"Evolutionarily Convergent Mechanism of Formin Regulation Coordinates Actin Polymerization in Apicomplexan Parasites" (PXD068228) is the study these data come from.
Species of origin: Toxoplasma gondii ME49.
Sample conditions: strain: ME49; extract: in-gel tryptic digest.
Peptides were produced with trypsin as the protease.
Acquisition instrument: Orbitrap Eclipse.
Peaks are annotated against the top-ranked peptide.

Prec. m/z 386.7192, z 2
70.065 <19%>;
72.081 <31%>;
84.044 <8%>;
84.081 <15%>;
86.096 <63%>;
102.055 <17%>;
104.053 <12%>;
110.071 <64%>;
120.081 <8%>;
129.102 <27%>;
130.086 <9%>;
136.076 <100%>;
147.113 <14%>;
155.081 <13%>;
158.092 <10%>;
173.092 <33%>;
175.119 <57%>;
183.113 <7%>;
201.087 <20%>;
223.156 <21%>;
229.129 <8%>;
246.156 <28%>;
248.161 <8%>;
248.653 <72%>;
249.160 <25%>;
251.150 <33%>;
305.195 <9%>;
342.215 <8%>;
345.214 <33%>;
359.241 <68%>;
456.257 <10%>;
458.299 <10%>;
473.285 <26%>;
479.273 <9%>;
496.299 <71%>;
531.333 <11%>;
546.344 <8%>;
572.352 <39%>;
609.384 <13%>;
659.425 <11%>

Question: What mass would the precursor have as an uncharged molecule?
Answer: Taking the proton mass 1.00728 off the m/z and then multiplying by 2 gives 771.424 Da.

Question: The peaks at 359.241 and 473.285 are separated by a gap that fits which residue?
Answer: The spacing of 114.044 matches asparagine (N), whose residue mass is 114.043.

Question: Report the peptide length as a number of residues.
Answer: 7 residues long.

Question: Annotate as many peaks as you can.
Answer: 175.119 (y(1) +R); 246.156 (y(2) +A); 359.241 (y(3) +L); 473.285 (y(4) +N); 572.352 (y(5) +V); 201.087 (b(2) +AE); 158.092 (y(1)-NH3); 229.129 (y(2)-NH3); 342.215 (y(3)-NH3); 456.257 (y(4)-NH3); 173.092 (a(2)); 72.081 (imm(V)); 84.044 (imm(E-H2O)); 86.096 (imm(L/I)); 102.055 (imm(E))

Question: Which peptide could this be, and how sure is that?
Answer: AEVNLAR - 99%